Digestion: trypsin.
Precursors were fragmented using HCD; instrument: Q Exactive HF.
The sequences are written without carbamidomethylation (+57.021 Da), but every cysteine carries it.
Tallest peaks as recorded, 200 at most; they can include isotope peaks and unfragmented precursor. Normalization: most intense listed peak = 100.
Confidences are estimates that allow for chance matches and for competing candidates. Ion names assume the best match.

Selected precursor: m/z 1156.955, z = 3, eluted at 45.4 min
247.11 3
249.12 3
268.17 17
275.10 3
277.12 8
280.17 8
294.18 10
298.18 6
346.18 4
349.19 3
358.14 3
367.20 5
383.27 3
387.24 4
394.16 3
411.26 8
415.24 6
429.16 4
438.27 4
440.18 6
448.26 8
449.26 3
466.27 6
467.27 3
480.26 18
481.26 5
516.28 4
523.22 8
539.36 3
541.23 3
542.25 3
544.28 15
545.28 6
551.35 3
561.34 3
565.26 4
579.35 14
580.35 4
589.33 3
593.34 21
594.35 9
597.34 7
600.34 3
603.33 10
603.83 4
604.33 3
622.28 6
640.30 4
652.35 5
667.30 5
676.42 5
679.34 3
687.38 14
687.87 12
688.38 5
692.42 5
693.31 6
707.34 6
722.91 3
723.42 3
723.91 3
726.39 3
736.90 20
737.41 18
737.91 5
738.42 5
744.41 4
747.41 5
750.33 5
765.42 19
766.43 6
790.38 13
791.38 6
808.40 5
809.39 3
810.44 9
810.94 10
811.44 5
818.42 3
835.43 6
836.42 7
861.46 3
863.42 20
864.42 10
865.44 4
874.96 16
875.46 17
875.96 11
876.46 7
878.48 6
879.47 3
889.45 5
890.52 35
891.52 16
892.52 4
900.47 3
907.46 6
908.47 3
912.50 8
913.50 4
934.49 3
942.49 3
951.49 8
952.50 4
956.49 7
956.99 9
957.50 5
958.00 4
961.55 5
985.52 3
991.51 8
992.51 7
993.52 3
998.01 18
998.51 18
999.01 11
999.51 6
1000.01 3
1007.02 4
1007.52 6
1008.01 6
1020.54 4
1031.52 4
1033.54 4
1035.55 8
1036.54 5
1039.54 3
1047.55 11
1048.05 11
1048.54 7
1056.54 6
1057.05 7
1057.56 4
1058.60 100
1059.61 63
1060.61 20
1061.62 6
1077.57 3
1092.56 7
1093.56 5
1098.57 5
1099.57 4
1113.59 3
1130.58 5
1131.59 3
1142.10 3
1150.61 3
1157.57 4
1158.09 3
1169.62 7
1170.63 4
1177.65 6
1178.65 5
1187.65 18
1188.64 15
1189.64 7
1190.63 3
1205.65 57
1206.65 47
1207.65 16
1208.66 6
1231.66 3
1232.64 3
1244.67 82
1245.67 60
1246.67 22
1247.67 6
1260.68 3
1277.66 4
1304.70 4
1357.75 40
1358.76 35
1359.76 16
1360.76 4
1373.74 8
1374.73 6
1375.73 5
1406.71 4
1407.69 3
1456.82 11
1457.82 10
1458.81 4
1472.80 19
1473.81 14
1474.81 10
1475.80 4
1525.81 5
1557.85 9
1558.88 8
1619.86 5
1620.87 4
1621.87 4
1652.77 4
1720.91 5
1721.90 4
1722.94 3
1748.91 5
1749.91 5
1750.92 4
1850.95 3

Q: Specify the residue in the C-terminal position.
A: K, that is, lysine.

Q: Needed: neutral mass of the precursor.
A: The m/z less the proton mass (1.00728), all multiplied by 3, is 3467.843 Da.

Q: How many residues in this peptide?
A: 31 residues in total.

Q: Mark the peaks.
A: 1058.60 [y9], 1244.67 [y11], 1059.61 [y9+i], 1245.67 [y11+i], 1205.65 [b11], 1206.65 [b11+i], 1357.75 [y12], 890.52 [y7], 1358.76 [y12+i], 1246.67 [y11+2i], 593.34 [y4], 1060.61 [y9+2i], 736.90 [b14(2+)], 1472.80 [b14], 998.51 [b18-18(2+)+i], 998.01 [b18-18(2+)], 480.26 [y3], 737.41 [b14(2+)+i], 1187.65 [y10], 268.17 [int(GLP)], 875.46 [b16(2+)+i], 874.96 [b16(2+)], 891.52 [y7+i], 1207.65 [b11+2i], 1359.76 [y12+2i], 1188.64 [y10+i], 544.28 [int(PAVFE)], 687.38 [b13(2+)], 579.35 [int(PAPTVL)], 1473.81 [b14+i], 687.87 [b13(2+)+i], 999.01 [b18-18(2+)+2i], 1048.05 [b19-18(2+)+i], 875.96 [b16(2+)+2i], 1456.82 [y13], 1047.55 [b19-18(2+)], 1474.81 [b14+2i], 603.33 [b11(2+)], 810.94 [b15(2+)+i], 294.18 [y2], 1457.82 [y13+i], 956.99 [b17(2+)+i], 594.35 [y4+i], 1557.85 [y14], 810.44 [b15(2+)], 1035.55 [b9], 1373.74 [b13], 277.12 [int(FE)], 280.17 [int(PTV-18)], 411.26 [int(PTVL)], 1169.62 [y10-18], 1092.56 [b10], 1048.54 [b19-18(2+)+2i], 956.49 [b17(2+)], 876.46 [b16(2+)+3i], 1057.05 [b19(2+)+i], 597.34 [int(PTVLW)], 1189.64 [y10+2i], 1247.67 [y11+3i], 298.18 [int(PTV)], 1208.66 [b11+3i], 1177.65 [a11], 707.34 [int(PAVFEY)], 1061.62 [y9+3i], 1374.73 [b13+i], 1007.52 [b18(2+)+i], 415.24 [int(PAVF)], 1056.54 [b19(2+)], 999.51 [b18-18(2+)+3i], 440.18 [int(FEY)], 466.27 [int(PAPTV)], 545.28 [int(PAVFE)+i], 1748.91 [b16], 481.26 [y3+i], 961.55 [y8], 1749.91 [b16+i], 692.42 [y5], 811.44 [b15(2+)+2i], 1375.73 [b13+2i], 1093.56 [b10+i], 688.38 [b13(2+)+2i], 367.20 [int(PAPT)], 1619.86 [b15], 676.42 [b6], 1036.54 [b9+i], 957.50 [b17(2+)+2i], 1178.65 [a11+i], 737.91 [b14(2+)+2i], 603.83 [b11(2+)+i], 892.52 [y7+2i], 1170.63 [y10-18+i], 1007.02 [b18(2+)], 1750.92 [b16+2i], 565.26 [int(PVHCA)], 1621.87 [b15+2i], 1620.87 [b15+i], 958.00 [b17(2+)+3i], 580.35 [int(PAPTVL)+i], 1057.56 [b19(2+)+2i], 1475.80 [b14+3i], 744.41 [int(PTVLWF)], 1360.76 [y12+3i], 541.23 [int(FEYT)], 249.12 [int(FE-28)], 1039.54 [y18-18(2+)], 604.33 [b11(2+)+2i], 539.36 [b5], 467.27 [int(PAPTV)+i], 1190.63 [y10+3i], 394.16 [int(EYT)]

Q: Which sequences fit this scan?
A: {"TLKPVHCAQGLPAVFEYTVLGEPAPTVLWFK": "99%"}

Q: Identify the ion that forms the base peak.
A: What appears at m/z 1058.60 is y9, namely the last 9 residues (PAPTVLWFK), charge 1+.

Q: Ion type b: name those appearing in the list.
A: b5, b6, b9, b10, b11, b13, b14, b15, b16, b17, b18 and b19.

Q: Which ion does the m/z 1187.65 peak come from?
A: For m/z 1187.65, the assignment is y10: the last 10 residues (EPAPTVLWFK), charge 1+.